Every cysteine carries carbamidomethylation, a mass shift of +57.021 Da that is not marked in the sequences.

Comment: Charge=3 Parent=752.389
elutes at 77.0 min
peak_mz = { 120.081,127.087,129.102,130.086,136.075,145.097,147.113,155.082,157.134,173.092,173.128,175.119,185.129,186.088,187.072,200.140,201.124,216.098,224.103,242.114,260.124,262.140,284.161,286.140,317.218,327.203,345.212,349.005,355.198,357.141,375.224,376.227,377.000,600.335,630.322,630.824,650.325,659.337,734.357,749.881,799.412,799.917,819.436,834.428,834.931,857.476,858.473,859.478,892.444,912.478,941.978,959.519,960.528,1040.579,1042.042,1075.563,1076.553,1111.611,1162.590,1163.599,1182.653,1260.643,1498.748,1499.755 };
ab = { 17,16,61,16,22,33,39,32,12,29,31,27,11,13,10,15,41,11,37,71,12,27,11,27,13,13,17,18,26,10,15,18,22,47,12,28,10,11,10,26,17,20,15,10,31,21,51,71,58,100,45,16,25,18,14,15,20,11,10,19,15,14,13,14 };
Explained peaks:
912.478,y9
242.114,b3-H2O
129.102,y1-H2O
892.444,y18++
600.335,y6
941.978,y19++
201.124,internal-SL
147.113,y1
145.097,a2
155.082,b2-H2O
173.128,internal-SL-CO
834.931,y17++
173.092,b2
286.140,internal-VDA
749.881,y15++
355.198,b4-H2O
799.917,y16++ M+1
1040.579,y10
799.412,y16++
130.086,y1-NH3
200.140,internal-AK
1182.653,y12
1499.755,y15 M+1
1042.042,y21++
1498.748,y15
317.218,y3
260.124,b3
1111.611,y11
216.098,internal-SQ
187.072,internal-DA
Proposed peptides: {"ATSLVDAVNSDAAKPSQPGEGLK": "confident, 99%"}
Monoisotopic mass: 2254.1441 Da
Intensity explained: 57%
Bond coverage: 14 of 22
Neutral mass: 2254.145 Da

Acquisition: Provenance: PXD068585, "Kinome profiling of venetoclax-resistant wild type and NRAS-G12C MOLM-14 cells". The sample was obtained from Homo sapiens. Sample conditions: strain: MOLM-14; material: cells; genotype: NRAS G12C; extract: multiplexed kinase inhibitor bead enrichment. enzyme=trypsin. The instrument in this experiment was Q Exactive HF; ions were fragmented by HCD.